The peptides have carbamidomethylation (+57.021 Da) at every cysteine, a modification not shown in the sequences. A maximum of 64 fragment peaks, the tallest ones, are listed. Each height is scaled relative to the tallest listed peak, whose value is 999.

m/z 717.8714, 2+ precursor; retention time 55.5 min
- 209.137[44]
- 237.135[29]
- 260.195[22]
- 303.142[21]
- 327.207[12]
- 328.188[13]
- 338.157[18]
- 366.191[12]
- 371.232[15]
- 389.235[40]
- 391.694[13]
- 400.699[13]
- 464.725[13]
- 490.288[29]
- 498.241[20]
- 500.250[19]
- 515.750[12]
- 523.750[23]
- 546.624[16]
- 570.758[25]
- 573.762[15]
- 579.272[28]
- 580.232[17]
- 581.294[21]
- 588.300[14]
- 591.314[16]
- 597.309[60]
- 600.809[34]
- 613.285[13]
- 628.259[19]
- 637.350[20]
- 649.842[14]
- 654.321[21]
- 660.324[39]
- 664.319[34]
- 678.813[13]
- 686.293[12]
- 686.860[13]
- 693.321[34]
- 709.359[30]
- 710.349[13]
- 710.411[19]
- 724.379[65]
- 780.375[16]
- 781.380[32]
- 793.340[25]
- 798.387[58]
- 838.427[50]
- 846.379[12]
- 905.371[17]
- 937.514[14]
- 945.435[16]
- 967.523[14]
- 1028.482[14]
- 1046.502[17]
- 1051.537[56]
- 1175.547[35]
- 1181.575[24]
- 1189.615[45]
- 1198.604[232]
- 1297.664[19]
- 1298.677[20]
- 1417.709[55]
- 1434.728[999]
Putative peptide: HVFNVNSFTELK (99%)
PTMs: none; Calculated monoisotopic mass: 1433.7303 Da; Mass error: -1.4 ppm; Explained intensity: 73%; Backbone bonds with an ion: 10 of 11; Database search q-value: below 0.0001; Observed mass: 1433.728 Da; Order taken from the database: L11-K12
What each peak is: 209.137 [a2], 237.135 [b2], 260.195 [y2], 366.191 [b3-18], 371.232 [y3-18], 389.235 [y3], 464.725 [b8-17^2], 490.288 [y4], 498.241 [b4], 523.750 [b9^2], 579.272 [b10-18^2], 597.309 [b5], 637.350 [y5], 709.359 [precursor-17^2], 724.379 [y6], 780.375 [b7-18], 798.387 [b7], 838.427 [y7], 937.514 [y8], 1028.482 [b9-18], 1046.502 [b9], 1051.537 [y9], 1175.547 [b10], 1181.575 [y10-17], 1198.604 [y10], 1297.664 [y11], 1298.677 [y11 isotope], 1434.728 [precursor]

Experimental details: Peptides were generated by digestion with trypsin. Instrument used: timsTOF Pro.